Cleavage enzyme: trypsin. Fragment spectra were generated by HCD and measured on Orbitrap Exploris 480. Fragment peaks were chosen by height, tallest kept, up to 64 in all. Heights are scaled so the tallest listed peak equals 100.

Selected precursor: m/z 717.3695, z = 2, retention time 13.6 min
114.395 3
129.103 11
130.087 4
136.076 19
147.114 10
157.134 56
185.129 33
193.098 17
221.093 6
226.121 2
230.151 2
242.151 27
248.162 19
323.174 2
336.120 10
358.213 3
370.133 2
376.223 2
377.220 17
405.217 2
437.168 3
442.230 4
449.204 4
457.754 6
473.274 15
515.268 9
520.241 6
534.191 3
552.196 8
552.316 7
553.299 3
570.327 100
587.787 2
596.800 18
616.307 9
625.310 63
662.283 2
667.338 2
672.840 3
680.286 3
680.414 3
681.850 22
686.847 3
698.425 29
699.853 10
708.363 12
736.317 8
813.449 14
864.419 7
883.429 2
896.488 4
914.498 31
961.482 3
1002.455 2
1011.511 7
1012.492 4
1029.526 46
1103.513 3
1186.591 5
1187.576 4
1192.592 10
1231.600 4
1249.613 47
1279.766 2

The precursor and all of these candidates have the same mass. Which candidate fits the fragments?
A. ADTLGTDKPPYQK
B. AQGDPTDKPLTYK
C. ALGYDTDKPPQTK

Best fit: C

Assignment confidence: 0.99
Labelled peaks: [(570.327, "y5+"), (625.310, "y11++"), (157.134, "a2+"), (1249.613, "y11+"), (1029.526, "y9+"), (185.129, "b2+"), (914.498, "y8+"), (698.425, "y6+"), (242.151, "b3+"), (681.850, "y12++"), (136.076, "immonium Y"), (248.162, "y2+"), (596.800, "y10++"), (377.220, "a4+"), (193.098, "internal-GY-CO"), (473.274, "y4+"), (813.449, "y7+"), (708.363, "precursor-H2O++"), (129.103, "y1-H2O+"), (1192.592, "y10+"), (336.120, "internal-GYD"), (147.114, "y1+"), (515.268, "y9++"), (616.307, "y11-H2O++"), (736.317, "b7+"), (864.419, "b8+"), (1011.511, "y9-H2O+"), (552.316, "y5-H2O+"), (221.093, "internal-GY"), (520.241, "b5+"), (457.754, "y8++"), (1186.591, "b11+"), (130.087, "y1-NH3+"), (1012.492, "y9-NH3+"), (442.230, "internal-TDKP"), (449.204, "internal-LGYD"), (896.488, "y8-H2O+"), (1231.600, "y11-H2O+"), (672.840, "y12-H2O++"), (358.213, "y3-H2O+"), (553.299, "y5-NH3+"), (437.168, "internal-GYDT"), (680.414, "y6-H2O+"), (405.217, "b4+"), (323.174, "internal-PPQ"), (587.787, "y10-H2O++"), (230.151, "y2-H2O+"), (376.223, "y3+"), (226.121, "internal-PQ")]